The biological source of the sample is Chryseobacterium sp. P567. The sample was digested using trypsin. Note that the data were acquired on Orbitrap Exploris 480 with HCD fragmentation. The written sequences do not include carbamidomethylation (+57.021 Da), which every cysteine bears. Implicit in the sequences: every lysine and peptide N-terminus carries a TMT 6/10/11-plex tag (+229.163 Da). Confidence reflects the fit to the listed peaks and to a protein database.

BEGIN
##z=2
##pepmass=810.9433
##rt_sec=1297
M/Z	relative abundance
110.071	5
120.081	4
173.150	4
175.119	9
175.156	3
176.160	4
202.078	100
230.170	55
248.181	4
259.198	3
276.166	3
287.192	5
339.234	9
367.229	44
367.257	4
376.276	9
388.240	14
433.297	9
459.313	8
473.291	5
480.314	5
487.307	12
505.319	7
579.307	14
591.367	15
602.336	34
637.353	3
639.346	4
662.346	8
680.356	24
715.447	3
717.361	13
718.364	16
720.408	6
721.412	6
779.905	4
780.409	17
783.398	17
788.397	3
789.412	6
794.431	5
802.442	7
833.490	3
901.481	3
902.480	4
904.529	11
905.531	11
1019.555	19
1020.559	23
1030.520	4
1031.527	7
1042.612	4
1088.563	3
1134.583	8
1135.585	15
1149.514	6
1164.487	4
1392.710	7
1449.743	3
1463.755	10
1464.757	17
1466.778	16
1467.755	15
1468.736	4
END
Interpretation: GTVN(+0.98)DAIEGTGK
Conf.: very high
Modifications: deamidation on N4
Molecular formula: C63[13C]8H119N15[15N]2O25
Theoretical neutral mass: 1619.8772 Da
Error: -3.2 ppm
Explained intensity: 37%
Source protein: Outer membrane protein beta-barrel domain-containing protein (EU348_13410, A0A411DP24)
Protein positions: 42-53
Ion assignments:
230.17 tag ion
259.20 a1
287.19 b1
376.28 y1
388.24 b2
433.30 y2
459.31 a3
487.31 b3
591.37 y4
602.34 b4
717.36 b5
720.41 y5
788.40 b6
833.49 y6
901.48 b7
904.53 y7
905.53 y7 iso1
1019.56 y8
1020.56 y8 iso1
1030.52 b8
1134.58 y9